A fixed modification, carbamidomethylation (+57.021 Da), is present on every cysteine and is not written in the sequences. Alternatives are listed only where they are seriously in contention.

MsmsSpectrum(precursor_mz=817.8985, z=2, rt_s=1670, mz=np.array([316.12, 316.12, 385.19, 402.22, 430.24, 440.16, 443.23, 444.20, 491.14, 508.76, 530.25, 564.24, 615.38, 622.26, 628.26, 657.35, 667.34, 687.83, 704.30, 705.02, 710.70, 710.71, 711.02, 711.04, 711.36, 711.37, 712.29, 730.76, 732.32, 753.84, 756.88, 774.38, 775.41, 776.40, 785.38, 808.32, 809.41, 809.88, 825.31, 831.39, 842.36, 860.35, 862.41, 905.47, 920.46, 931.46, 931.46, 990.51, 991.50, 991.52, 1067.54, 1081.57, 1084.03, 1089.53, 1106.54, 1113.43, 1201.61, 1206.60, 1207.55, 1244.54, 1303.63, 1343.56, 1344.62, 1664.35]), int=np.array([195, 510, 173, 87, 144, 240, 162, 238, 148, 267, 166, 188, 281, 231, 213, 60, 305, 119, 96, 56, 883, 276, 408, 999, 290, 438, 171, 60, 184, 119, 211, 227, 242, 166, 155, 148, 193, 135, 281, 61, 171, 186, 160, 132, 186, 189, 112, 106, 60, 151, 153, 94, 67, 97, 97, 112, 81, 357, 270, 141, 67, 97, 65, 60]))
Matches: {"SNNLTDSQCQLVQK": "firm"}
Modified residues: only the fixed ones; Theoretical neutral mass: 1633.7730 Da; Mass error: +5.8 ppm; Intensity explained: 22%; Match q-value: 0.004; Protein match: Uncharacterized protein (NEF87_002034, A0ABY6HTH4); Residues: 12-25; Protein's organism: Candidatus Lokiarchaeum; Precursor neutral mass: 1633.782 Da; Residues whose order the peaks leave open: Q10-K14
Labelled peaks: {"615.38": "y(5)", "775.41": "y(6)", "990.51": "y(8)", "1206.60": "y(10)", "774.38": "y(13)^2+", "316.12": "b(3)", "530.25": "b(5)", "732.32": "b(7)", "628.26": "b(6)-NH3", "842.36": "b(8)-H2O", "1244.54": "b(11)-NH3", "443.23": "int. NNLT"}

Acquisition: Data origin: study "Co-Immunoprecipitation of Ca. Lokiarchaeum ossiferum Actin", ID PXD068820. Taxon: Candidatus Lokiarchaeum ossiferum. Sample details: material: formaldehyde-crosslinked cell lysate; treatment: IgG beads (control); extract: immunoprecipitation, on-bead digest. Protein digestion was performed with trypsin. Spectra from timsTOF HT.